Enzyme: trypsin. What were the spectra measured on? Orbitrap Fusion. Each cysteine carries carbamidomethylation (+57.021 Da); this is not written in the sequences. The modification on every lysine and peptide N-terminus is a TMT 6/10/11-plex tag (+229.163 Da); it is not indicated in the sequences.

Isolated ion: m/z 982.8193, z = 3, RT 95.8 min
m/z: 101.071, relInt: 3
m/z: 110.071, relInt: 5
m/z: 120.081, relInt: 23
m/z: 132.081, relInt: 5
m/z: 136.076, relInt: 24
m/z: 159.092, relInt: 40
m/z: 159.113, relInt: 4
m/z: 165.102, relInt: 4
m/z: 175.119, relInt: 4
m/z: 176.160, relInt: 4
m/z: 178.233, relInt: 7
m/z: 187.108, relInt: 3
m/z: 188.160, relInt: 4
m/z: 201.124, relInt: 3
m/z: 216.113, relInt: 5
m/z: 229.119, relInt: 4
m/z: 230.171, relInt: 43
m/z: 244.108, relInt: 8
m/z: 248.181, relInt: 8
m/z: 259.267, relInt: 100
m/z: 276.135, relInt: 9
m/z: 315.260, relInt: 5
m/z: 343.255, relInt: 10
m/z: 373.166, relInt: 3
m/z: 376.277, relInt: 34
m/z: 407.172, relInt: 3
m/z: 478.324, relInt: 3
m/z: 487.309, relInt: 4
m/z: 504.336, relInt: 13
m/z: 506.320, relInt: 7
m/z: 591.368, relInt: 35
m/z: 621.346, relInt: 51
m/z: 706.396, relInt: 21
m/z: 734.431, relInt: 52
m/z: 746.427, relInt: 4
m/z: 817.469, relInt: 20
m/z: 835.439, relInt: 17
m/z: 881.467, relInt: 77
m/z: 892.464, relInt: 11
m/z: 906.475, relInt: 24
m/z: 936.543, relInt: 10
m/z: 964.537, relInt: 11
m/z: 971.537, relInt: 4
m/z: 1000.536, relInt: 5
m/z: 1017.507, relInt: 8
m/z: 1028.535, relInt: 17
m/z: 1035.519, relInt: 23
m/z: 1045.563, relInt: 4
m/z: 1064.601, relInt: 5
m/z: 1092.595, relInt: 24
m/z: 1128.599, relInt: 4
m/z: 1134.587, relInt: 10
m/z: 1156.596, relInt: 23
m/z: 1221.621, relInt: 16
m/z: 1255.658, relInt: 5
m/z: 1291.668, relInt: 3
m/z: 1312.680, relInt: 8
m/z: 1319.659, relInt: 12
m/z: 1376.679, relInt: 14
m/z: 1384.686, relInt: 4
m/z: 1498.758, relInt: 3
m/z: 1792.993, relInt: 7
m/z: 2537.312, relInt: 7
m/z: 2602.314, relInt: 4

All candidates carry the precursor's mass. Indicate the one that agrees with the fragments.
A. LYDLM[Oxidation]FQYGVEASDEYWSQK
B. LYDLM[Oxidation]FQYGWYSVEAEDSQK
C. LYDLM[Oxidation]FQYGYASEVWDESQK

B - LYDLM[Oxidation]FQYGWYSVEAEDSQK. The counts of b and y ions that match are 12 for A, 19 for B and 13 for C.

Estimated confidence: strong, 90%
Matched peaks: [(101.071, "Imm-Q"), (120.081, "Imm-F"), (136.076, "Imm-Y"), (159.092, "Imm-W"), (159.113, "int SV-CO"), (187.108, "int SV"), (201.124, "int DL-CO"), (216.113, "int GW-CO"), (229.119, "int DL"), (230.171, "intact tag"), (244.108, "int GW"), (276.135, "int FQ"), (315.260, "a1"), (343.255, "b1"), (376.277, "y1"), (407.172, "int YGW"), (478.324, "a2"), (487.309, "y2-NH3"), (504.336, "y2"), (506.320, "b2"), (591.368, "y3"), (621.346, "b3"), (706.396, "y4"), (734.431, "b4"), (817.469, "b5-CH4SO"), (835.439, "y5"), (881.467, "b5"), (906.475, "y6"), (964.537, "b6-CH4SO"), (1000.536, "a6"), (1017.507, "y7-H2O"), (1028.535, "b6"), (1035.519, "y7"), (1092.595, "b7-CH4SO"), (1128.599, "a7"), (1134.587, "y8"), (1156.596, "b7"), (1221.621, "y9"), (1255.658, "b8-CH4SO"), (1291.668, "a8"), (1312.680, "b9-CH4SO"), (1319.659, "b8"), (1376.679, "b9"), (1384.686, "y10"), (1498.758, "b10-CH4SO")]